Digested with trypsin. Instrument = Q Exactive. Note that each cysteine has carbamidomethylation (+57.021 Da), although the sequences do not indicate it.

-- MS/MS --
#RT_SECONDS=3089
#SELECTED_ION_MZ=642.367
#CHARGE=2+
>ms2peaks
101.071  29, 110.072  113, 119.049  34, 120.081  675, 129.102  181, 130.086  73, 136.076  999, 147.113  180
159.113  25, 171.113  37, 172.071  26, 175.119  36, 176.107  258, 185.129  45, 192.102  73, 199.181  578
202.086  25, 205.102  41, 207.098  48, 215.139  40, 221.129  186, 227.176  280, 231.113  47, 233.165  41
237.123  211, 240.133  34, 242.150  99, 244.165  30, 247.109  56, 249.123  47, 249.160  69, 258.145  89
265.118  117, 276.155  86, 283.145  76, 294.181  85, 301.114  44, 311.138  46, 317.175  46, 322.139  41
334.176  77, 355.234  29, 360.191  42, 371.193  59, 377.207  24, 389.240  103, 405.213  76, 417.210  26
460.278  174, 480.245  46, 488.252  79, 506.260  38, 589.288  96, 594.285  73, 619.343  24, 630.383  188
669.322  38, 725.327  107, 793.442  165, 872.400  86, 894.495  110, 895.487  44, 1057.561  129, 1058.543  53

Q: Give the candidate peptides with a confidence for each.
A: ILYTYGLALEK
Assignment confidence: 0.99

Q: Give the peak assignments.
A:
147.113,y1
276.155,y2
389.240,y3
460.278,y4
630.383,y6
793.442,y7
894.495,y8
1057.561,y9
227.176,b2
895.487,b8
129.102,y1-H2O
130.086,y1-NH3
258.145,y2-H2O
199.181,a2
171.113,internal GL
185.129,internal LA
237.123,internal YT-CO
242.150,internal GLA
247.109,internal YT-H2O
265.118,internal YT
322.139,internal TYG
334.176,internal YGL
355.234,internal GLAL
405.213,internal YGLA
136.076,imm(Y)
Apparently also in the isolation window: FTYFMNGEFK, charge 2, m/z 642.29; its peaks: b2 249.123, y2 294.181, y4 480.245, y5 594.285, y6 725.327, y7 872.400